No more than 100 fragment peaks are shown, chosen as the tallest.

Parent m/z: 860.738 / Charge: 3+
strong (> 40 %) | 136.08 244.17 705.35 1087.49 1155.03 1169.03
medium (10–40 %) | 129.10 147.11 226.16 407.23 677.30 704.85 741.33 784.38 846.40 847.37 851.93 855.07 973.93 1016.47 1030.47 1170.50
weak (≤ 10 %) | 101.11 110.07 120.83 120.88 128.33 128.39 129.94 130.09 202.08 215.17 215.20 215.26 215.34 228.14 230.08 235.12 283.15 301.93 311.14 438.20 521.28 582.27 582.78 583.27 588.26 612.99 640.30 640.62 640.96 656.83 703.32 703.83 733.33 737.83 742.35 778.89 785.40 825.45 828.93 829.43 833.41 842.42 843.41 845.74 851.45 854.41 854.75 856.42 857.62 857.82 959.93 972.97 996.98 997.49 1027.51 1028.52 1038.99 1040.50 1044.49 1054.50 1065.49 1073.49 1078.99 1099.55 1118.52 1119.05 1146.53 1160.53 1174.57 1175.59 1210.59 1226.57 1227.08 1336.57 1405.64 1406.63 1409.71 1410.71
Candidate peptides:
* NDVCRPGRYYEQPDN[Ammonia-loss]GVLNYPK, low
Neutral mass: 2579.192 Da
Annotated peaks:
ion	m/z
Imm-K	101.11
y1-H2O	129.10
y1-NH3	130.09
Imm-Y	136.08
y1	147.11
a2	202.08
y2-H2O	226.16
LN internal	228.14
b2	230.08
y2	244.17
b3-H2O	311.14
y3	407.23
y4	521.28
b5	588.26
b11 2+	677.30
b12 2+	741.33
y20 3+	784.38
b14 2+	847.37
prec-H2O 3+	854.75
prec-NH3 3+	855.07
b17 2+	973.93
y17 2+	996.98
y17 2+ isotope	997.49
b18 2+	1030.47
b9-NH3	1044.49
b19-NH3 2+	1078.99
b19 2+	1087.49
y10	1099.55
b20 2+	1169.03
y11-NH3	1210.59
b11-NH3	1336.57

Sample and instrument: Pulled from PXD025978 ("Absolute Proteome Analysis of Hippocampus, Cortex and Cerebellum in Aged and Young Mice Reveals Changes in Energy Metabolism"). Species sampled: Mus musculus. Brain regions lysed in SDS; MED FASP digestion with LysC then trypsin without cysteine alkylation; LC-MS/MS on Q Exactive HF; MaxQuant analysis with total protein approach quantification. Experimental condition: strain: C57BL/10J; extract: SDS lysate, MED FASP LysC and trypsin digest. Proteins were subjected to digestion with trypsin. Run on Q Exactive HF, fragmented with HCD.